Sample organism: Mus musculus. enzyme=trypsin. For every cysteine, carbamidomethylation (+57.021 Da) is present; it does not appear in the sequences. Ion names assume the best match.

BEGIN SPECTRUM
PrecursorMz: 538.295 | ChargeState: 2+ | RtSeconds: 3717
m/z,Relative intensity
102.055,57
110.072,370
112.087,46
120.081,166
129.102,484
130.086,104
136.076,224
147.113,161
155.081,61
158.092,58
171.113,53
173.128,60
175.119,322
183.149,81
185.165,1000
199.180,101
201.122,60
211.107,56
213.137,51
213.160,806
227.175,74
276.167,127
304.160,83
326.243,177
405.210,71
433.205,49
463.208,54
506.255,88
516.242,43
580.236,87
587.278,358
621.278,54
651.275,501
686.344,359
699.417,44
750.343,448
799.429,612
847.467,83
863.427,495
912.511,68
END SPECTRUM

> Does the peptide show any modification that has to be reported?
Yes, the following: oxidation on M6.

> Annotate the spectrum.
175.119: y1
304.160: y2
433.205: y3
580.236: y4
651.275: y5
750.343: y6
863.427: y7
213.160: b2
326.243: b3
158.092: y1-17
516.242: y4-64
587.278: y5-64
686.344: y6-64
799.429: y7-64
912.511: y8-64
185.165: a2
171.113: int. VA
199.180: int. LL-28
227.175: int. LL
102.055: immonium E
112.087: immonium R-17

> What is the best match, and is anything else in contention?
VLLVAM(+15.99)EER, almost certain, 99%